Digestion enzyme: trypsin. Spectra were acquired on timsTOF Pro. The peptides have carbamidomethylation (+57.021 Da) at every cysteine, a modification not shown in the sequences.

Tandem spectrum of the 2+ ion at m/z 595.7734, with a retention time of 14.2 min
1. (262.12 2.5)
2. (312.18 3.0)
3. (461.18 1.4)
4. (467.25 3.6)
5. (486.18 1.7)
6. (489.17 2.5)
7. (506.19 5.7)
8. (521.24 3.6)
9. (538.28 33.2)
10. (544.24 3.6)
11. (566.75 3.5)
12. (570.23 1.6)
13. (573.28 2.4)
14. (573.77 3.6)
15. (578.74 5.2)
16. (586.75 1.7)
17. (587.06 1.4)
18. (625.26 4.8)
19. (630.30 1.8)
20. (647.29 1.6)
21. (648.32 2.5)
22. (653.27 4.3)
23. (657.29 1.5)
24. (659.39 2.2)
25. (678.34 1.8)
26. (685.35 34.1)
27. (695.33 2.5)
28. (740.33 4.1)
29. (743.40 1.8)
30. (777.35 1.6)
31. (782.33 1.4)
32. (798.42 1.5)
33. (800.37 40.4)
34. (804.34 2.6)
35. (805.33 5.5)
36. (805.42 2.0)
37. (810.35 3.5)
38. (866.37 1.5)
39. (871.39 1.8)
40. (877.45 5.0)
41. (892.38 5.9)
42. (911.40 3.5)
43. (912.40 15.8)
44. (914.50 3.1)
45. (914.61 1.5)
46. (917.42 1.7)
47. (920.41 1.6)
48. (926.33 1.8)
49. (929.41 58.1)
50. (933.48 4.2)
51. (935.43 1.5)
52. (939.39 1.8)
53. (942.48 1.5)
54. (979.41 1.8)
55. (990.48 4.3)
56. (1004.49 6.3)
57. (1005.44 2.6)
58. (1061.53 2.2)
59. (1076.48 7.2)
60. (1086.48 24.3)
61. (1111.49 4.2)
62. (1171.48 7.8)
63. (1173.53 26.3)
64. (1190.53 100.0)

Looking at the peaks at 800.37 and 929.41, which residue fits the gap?
Subtraction gives 129.04, which matches the residue mass of glutamate (E) (129.04).

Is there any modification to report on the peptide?
None to report.

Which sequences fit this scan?
1) NFEDFPEHR | 0.90

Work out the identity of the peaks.
ion	m/z
b2	262.12
y2	312.18
b4	506.19
y4-NH3	521.24
y4	538.28
precursor-H2O^2	586.75
y5	685.35
y6	800.37
y7-H2O	911.40
y7-NH3	912.40
y7	929.41
y8	1076.48
precursor	1190.53